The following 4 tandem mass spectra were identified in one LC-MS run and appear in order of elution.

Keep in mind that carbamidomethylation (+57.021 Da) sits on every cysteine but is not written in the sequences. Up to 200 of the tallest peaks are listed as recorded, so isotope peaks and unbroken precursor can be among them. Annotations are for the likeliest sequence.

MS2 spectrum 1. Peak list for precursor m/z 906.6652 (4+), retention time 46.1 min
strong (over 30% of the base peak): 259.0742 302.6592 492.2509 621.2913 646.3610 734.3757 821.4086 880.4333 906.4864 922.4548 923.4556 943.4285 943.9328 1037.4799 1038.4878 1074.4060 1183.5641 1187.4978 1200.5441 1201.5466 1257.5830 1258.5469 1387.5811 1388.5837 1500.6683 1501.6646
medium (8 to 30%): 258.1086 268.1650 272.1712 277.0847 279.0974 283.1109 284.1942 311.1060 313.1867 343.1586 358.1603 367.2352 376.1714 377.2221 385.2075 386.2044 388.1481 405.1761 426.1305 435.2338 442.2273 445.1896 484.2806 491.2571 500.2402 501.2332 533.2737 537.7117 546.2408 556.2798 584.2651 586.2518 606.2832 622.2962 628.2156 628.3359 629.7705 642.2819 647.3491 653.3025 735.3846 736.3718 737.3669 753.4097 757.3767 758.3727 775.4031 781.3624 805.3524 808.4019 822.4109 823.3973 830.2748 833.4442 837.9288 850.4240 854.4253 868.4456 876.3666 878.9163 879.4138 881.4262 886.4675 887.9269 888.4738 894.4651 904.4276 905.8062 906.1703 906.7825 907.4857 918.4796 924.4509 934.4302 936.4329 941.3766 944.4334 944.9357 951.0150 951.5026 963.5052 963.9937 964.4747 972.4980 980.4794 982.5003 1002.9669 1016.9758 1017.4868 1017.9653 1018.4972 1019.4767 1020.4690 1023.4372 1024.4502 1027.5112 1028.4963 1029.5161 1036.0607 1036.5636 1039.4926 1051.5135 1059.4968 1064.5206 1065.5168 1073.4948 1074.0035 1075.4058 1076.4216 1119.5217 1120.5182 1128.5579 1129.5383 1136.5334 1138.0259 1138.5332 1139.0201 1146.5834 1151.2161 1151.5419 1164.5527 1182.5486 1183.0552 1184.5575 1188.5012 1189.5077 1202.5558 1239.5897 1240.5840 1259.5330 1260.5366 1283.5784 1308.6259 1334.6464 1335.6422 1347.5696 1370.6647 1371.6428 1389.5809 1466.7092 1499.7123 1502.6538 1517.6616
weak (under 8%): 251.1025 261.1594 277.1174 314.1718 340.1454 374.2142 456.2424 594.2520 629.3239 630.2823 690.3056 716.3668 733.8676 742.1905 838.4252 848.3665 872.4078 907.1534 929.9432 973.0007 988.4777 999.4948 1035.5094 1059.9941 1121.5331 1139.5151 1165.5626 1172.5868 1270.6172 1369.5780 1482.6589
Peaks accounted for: y(3) (377.2221), y(4) (492.2509), y(5) (621.2913), y(6) (734.3757), y(7) (821.4086), y(8) (922.4548), y(9) (1037.4799), y(10) (1200.5441), y(11) (1347.5696), y(19)++ (1182.5486), b(3) (376.1714), b(5) (584.2651), b(9) (1074.4060), b(9)++ (537.7117), b(10) (1187.4978), b(10)++ (594.2520), b(11) (1258.5469), b(11)++ (629.7705), b(12) (1387.5811), b(13) (1500.6683), b(15)++ (878.9163), b(16)++ (943.4285), b(17)++ (1016.9758), b(18)++ (1073.4948), b(19)++ (1138.0259), b(23)+++ (934.4302), y(6)-H2O (716.3668), y(8)-H2O (904.4276), y(9)-H2O (1019.4767), y(11)-CH4SO (1283.5784), b(3)-H2O (358.1603), b(8)-H2O (941.3766), b(12)-H2O (1369.5780), b(13)-H2O (1482.6589), b(18)-H2O++ (1064.5206), int(YD-CO) (251.1025), int(QE) (258.1086), int(EM(+15.99)-H2O) (259.0742), int(FL) (261.1594), int(EM(+15.99)) (277.0847), int(EF) (277.1174), int(YD) (279.0974), int(M(+15.99)Y-CO) (283.1109), int(M(+15.99)Y) (311.1060), int(LAE) (314.1718), int(MAH) (340.1454), int(KQE) (386.2044), int(QEF) (405.1761), int(M(+15.99)YD) (426.1305), int(SLED) (445.1896), int(KQEF) (533.2737), y(5) 13C (622.2962), y(6) 13C (735.3846), y(7) 13C (822.4109), b(15)++ 13C (879.4138), y(8) 13C (923.4556), y(8) 13C2 (924.4509), b(16)++ 13C (943.9328), b(16)++ 13C2 (944.4334), b(16)++ 13C3 (944.9357), y(9) 13C (1038.4878), y(9) 13C2 (1039.4926), b(18)++ 13C (1074.0035), b(9) 13C (1075.4058), b(19)++ 13C (1138.5332), y(19)++ 13C (1183.0552), y(19)++ 13C2 (1183.5641), b(10) 13C (1188.5012), b(10) 13C2 (1189.5077), y(10) 13C (1201.5466), y(10) 13C2 (1202.5558), b(12) 13C (1388.5837), b(12) 13C2 (1389.5809), b(13) 13C (1501.6646)
Top candidate: MIMAHCNTDLAEIKQEFLEM(+15.99)YDTSLEDMVK via the M+2 peak [very high]
Protein's organism: Echinococcus multilocularis

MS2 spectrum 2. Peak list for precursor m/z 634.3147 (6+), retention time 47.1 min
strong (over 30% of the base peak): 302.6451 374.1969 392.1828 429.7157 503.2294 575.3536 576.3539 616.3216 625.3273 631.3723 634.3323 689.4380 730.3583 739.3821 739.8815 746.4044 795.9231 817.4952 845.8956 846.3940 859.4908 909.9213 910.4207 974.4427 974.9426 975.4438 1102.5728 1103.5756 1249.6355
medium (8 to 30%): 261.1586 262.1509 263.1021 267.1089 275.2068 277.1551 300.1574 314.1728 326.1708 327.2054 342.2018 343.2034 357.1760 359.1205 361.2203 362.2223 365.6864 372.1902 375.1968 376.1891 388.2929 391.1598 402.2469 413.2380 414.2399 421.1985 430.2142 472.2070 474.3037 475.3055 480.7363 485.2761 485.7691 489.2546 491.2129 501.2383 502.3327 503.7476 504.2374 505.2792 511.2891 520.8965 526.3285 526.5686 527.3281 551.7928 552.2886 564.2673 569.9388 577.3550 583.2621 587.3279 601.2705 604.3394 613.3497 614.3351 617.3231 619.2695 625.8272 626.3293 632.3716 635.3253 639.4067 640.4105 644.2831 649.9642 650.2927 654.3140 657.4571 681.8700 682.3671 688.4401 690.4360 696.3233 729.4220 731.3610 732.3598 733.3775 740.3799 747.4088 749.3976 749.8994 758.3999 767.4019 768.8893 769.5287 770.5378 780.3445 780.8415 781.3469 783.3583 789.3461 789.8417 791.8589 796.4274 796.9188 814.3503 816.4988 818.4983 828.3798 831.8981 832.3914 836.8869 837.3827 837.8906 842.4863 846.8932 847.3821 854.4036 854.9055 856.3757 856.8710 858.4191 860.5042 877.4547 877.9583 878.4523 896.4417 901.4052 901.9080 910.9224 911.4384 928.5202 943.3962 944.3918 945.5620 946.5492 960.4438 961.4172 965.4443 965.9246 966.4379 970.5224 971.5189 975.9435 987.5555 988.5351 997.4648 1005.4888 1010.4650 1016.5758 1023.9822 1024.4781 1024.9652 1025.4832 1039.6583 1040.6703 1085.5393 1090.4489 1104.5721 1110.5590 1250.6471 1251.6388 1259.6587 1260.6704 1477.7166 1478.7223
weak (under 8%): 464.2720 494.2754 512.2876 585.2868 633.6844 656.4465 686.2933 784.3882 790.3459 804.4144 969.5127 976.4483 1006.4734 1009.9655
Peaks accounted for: y(2) (275.2068), y(3) (388.2929), y(4) (502.3327), y(5) (631.3723), y(6) (746.4044), y(7) (859.4908), y(8) (987.5555), y(8)++ (494.2754), y(9) (1102.5728), y(9)++ (551.7928), y(10) (1249.6355), y(10)++ (625.3273), y(11)++ (681.8700), y(12)++ (739.3821), y(13)++ (795.9231), y(14)++ (877.4547), b(3) (374.1969), b(4) (503.2294), b(5) (616.3216), b(6) (730.3583), b(6)++ (365.6864), b(7) (858.4191), b(7)++ (429.7157), b(8) (1005.4888), b(9)++ (583.2621), b(13)++ (789.3461), b(13)+++ (526.5686), b(14)++ (845.8956), b(14)+++ (564.2673), b(15)++ (909.9213), b(16)++ (974.4427), b(16)+++ (649.9642), b(17)++ (1023.9822), y(8)-NH3 (970.5224), y(8)-H2O++ (485.2761), y(8)-NH3++ (485.7691), y(9)-NH3 (1085.5393), b(6)-NH3++ (357.1760), b(7)-NH3++ (421.1985), b(13)-H2O++ (780.3445), b(14)-H2O++ (836.8869), b(15)-NH3++ (901.4052), b(16)-H2O++ (965.4443), b(16)-NH3++ (965.9246), int(LF) (261.1586), int(FD) (263.1021), int(HE) (267.1089), int(YI) (277.1551), int(IDL) (342.2018), int(DEN) (359.1205), int(DLF) (376.1891), int(FDQ) (391.1598), int(EVY) (392.1828), int(DQID) (472.2070), int(DLFD) (491.2129), int(IDL) 13C (343.2034), b(3) 13C (375.1968), b(7)++ 13C (430.2142), b(4) 13C (504.2374), b(5) 13C (617.3231), y(10)++ 13C (625.8272), y(10)++ 13C2 (626.3293), y(5) 13C (632.3716), b(16)+++ 13C (650.2927), y(11)++ 13C (682.3671), b(6) 13C (731.3610), b(6) 13C2 (732.3598), y(12)++ 13C (739.8815), y(12)++ 13C2 (740.3799), y(6) 13C (747.4088), b(13)-H2O++ 13C (780.8415), b(13)-H2O++ 13C2 (781.3469), b(13)++ 13C (789.8417), b(13)++ 13C2 (790.3459), y(13)++ 13C (796.4274), b(14)-H2O++ 13C (837.3827), b(14)-H2O++ 13C2 (837.8906), b(14)++ 13C (846.3940), b(14)++ 13C2 (846.8932), y(14)++ 13C (877.9583), y(14)++ 13C2 (878.4523), b(15)-NH3++ 13C (901.9080), b(15)++ 13C (910.4207), b(15)++ 13C2 (910.9224), y(8)-NH3 13C (971.5189), b(16)++ 13C (974.9426), b(16)++ 13C2 (975.4438), b(16)++ 13C3 (975.9435), b(17)++ 13C (1024.4781), y(9) 13C (1103.5756), y(9) 13C2 (1104.5721), y(10) 13C (1250.6471)
Top candidate: VHHELNQFCSSHTLQEVYIDLFDQIDENLKK via the M+1 peak [very high]
Protein's organism: Echinococcus multilocularis

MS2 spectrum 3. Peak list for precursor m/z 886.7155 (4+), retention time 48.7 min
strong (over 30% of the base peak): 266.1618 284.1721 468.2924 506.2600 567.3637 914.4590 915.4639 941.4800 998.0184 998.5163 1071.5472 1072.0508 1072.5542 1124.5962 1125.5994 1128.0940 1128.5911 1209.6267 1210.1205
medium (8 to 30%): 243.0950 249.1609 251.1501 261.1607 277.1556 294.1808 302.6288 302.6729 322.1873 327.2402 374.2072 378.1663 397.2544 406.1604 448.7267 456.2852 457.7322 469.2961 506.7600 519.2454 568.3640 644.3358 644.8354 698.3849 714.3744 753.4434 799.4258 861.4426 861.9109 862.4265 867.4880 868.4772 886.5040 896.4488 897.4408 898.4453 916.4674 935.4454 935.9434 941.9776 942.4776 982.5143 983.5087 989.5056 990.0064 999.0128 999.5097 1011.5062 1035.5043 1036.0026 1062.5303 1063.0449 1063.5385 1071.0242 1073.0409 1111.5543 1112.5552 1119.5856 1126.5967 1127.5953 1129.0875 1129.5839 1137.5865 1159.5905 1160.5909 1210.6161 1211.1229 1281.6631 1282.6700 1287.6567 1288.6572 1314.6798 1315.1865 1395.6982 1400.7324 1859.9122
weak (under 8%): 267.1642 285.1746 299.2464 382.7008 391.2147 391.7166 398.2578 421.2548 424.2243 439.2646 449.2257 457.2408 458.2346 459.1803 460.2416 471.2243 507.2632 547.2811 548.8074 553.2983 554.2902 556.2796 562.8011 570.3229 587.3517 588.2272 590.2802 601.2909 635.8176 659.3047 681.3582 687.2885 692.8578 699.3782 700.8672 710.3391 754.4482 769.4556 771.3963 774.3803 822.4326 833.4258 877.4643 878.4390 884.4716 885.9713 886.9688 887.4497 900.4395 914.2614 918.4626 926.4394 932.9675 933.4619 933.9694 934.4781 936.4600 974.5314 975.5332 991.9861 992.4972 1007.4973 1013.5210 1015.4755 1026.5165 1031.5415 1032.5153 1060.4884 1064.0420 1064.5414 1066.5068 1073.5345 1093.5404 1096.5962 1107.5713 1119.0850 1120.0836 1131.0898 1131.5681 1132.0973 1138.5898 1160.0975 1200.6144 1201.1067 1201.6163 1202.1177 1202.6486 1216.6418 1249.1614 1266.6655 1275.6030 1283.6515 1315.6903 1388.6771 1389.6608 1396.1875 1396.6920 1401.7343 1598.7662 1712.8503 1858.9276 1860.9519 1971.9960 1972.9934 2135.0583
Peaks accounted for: y(2) (284.1721), y(3) (397.2544), y(4) (468.2924), y(5) (567.3637), y(6) (753.4434), y(7) (867.4880), y(8) (982.5143), y(9) (1111.5543), y(9)++ (556.2796), y(11) (1281.6631), y(14)++ (833.4258), y(16)++ (941.4800), y(17)++ (998.0184), y(18)++ (1071.5472), y(19)++ (1128.0940), y(20)++ (1209.6267), y(22)++ (1314.6798), b(3) (327.2402), b(4) (456.2852), b(5) (570.3229), b(6) (698.3849), b(7) (799.4258), b(8) (914.4590), b(8)++ (457.7322), b(9) (1011.5062), b(9)++ (506.2600), b(10) (1124.5962), b(10)++ (562.8011), b(11) (1287.6567), b(11)++ (644.3358), b(12) (1400.7324), b(12)++ (700.8672), b(19)++ (1131.0898), b(20)++ (1159.5905), y(2)-H2O (266.1618), y(9)-H2O (1093.5404), y(9)-H2O++ (547.2811), y(16)-NH3++ (932.9675), y(17)-NH3++ (989.5056), y(18)-H2O++ (1062.5303), y(18)-NH3++ (1063.0449), y(19)-H2O++ (1119.0850), y(19)-NH3++ (1119.5856), y(20)-H2O++ (1200.6144), b(5)-NH3 (553.2983), b(5)-NH3++ (277.1556), b(6)-NH3 (681.3582), b(7)-H2O++ (391.2147), b(8)-H2O (896.4488), b(8)-NH3 (897.4408), b(8)-H2O++ (448.7267), b(10)-NH3 (1107.5713), b(10)-NH3++ (554.2902), b(11)-NH3++ (635.8176), b(14)-NH3++ (822.4326), b(16)-H2O (1858.9276), b(16)-NH3 (1859.9122), a(3) (299.2464), a(10) (1096.5962), int(LH) (251.1501), int(LF) (261.1607), int(ALH) (322.1873), int(PLY) (374.2072), int(VALH) (421.2548), int(YLF) (424.2243), int(NQTD) (459.1803), y(2)-H2O 13C (267.1642), y(2) 13C (285.1746), b(7)-H2O++ 13C (391.7166), y(3) 13C (398.2578), b(8)-H2O++ 13C (449.2257), b(8)++ 13C (458.2346), y(4) 13C (469.2961), b(9)++ 13C (506.7600), b(9)++ 13C2 (507.2632), y(5) 13C (568.3640), b(11)++ 13C (644.8354), y(6) 13C (754.4482), b(8)-NH3 13C (898.4453), b(8) 13C (915.4639), b(8) 13C2 (916.4674), y(16)-NH3++ 13C (933.4619), y(16)-NH3++ 13C2 (933.9694), y(16)-NH3++ 13C3 (934.4781), y(16)++ 13C (941.9776), y(16)++ 13C2 (942.4776), y(17)-NH3++ 13C (990.0064), y(17)++ 13C (998.5163), y(17)++ 13C2 (999.0128), y(17)++ 13C3 (999.5097), y(18)-NH3++ 13C (1063.5385), y(18)-NH3++ 13C2 (1064.0420), y(18)-NH3++ 13C3 (1064.5414), y(18)++ 13C (1072.0508), y(18)++ 13C2 (1072.5542), y(9) 13C (1112.5552), y(19)-NH3++ 13C (1120.0836), b(10) 13C (1125.5994), b(10) 13C2 (1126.5967), b(10) 13C3 (1127.5953), y(19)++ 13C (1128.5911), y(19)++ 13C2 (1129.0875), y(19)++ 13C3 (1129.5839), b(20)++ 13C (1160.0975), b(20)++ 13C2 (1160.5909), y(20)-H2O++ 13C (1201.1067), y(20)-H2O++ 13C2 (1201.6163), y(20)-H2O++ 13C3 (1202.1177), y(20)++ 13C (1210.1205), y(20)++ 13C2 (1210.6161), y(20)++ 13C3 (1211.1229), y(11) 13C (1282.6700), b(11) 13C (1288.6572), y(22)++ 13C (1315.1865), y(22)++ 13C2 (1315.6903), b(12) 13C (1401.7343)
Top candidate: KVVENQTDPLYLFLSERLDGIEDNWVALHK via the M+2 peak [very high]
Protein's organism: Echinococcus multilocularis

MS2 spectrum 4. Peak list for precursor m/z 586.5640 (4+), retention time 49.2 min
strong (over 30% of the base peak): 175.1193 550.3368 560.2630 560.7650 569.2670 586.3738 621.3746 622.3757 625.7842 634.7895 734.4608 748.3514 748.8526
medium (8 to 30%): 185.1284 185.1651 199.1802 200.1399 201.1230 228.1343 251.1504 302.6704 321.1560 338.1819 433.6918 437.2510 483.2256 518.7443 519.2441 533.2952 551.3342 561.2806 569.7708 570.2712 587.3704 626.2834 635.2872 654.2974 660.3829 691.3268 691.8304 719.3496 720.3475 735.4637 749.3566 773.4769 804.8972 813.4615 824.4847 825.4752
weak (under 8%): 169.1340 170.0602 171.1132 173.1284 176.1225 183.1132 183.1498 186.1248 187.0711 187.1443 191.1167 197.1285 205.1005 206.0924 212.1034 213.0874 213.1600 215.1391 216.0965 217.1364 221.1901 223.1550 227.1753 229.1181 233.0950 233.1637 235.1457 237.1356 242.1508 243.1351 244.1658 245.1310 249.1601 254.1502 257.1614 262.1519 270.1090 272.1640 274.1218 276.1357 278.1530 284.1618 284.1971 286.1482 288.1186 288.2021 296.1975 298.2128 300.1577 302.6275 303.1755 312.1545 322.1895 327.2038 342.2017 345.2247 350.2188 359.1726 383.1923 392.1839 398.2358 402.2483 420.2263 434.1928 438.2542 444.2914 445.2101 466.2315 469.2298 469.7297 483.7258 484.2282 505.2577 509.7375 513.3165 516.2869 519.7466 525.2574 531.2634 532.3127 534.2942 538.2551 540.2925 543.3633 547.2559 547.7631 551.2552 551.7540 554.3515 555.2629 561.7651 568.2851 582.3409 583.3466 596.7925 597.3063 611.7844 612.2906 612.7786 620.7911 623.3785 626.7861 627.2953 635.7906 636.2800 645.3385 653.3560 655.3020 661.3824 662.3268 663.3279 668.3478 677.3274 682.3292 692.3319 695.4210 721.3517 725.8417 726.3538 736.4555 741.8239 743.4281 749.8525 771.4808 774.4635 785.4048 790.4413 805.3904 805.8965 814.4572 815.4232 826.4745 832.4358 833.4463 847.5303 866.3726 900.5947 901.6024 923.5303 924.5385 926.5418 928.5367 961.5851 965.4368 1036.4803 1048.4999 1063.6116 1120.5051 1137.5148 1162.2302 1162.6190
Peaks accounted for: y(1) (175.1193), y(2) (338.1819), y(3) (437.2510), y(4) (550.3368), y(5) (621.3746), y(6) (734.4608), y(7) (847.5303), y(8) (961.5851), b(6) (654.2974), b(8) (866.3726), b(8)++ (433.6918), b(9) (965.4368), b(9)++ (483.2256), b(10) (1036.4803), b(10)++ (518.7443), b(11) (1137.5148), b(11)++ (569.2670), b(12)++ (634.7895), b(13)++ (691.3268), b(14)++ (748.3514), b(15)++ (804.8972), y(2)-NH3 (321.1560), y(3)-NH3 (420.2263), b(6)-H2O (636.2800), b(10)-H2O++ (509.7375), b(11)-NH3 (1120.5051), b(11)-H2O++ (560.2630), b(12)-H2O++ (625.7842), b(13)-H2O++ (682.3292), int(VA) (171.1132), int(LA) (185.1284), int(LV-CO) (185.1651), int(IL-CO) (199.1802), int(LN-CO) (200.1399), int(TM-CO) (205.1005), int(PD) (213.0874), int(LV) (213.1600), int(ML-CO) (217.1364), int(IL) (227.1753), int(LN) (228.1343), int(TM) (233.0950), int(ML) (245.1310), int(ALV) (284.1971), int(ILA) (298.2128), int(PDV) (312.1545), int(MLN) (359.1726), int(PDVA) (383.1923), y(1) 13C (176.1225), b(8)++ 13C (434.1928), y(3) 13C (438.2542), b(9)++ 13C (483.7258), b(9)++ 13C2 (484.2282), b(10)++ 13C (519.2441), b(10)++ 13C2 (519.7466), b(11)-H2O++ 13C (560.7650), b(11)++ 13C (569.7708), b(11)++ 13C2 (570.2712), y(5) 13C (622.3757), y(5) 13C2 (623.3785), b(12)-H2O++ 13C (626.2834), b(12)-H2O++ 13C2 (626.7861), b(12)++ 13C (635.2872), b(12)++ 13C2 (635.7906), b(6) 13C (655.3020), b(13)++ 13C (691.8304), b(13)++ 13C2 (692.3319), y(6) 13C (735.4637), b(14)++ 13C (748.8526), b(14)++ 13C2 (749.3566), b(14)++ 13C3 (749.8525)
Top candidate: TSGRDHPDVATMLNILALVYR via the M+1 peak [very high]
Protein's organism: Echinococcus multilocularis

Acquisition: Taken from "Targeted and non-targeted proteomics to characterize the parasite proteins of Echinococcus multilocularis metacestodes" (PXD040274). The analysed material came from Echinococcus multilocularis. The protein sample was treated with trypsin for digestion. Fragmentation was carried out by HCD.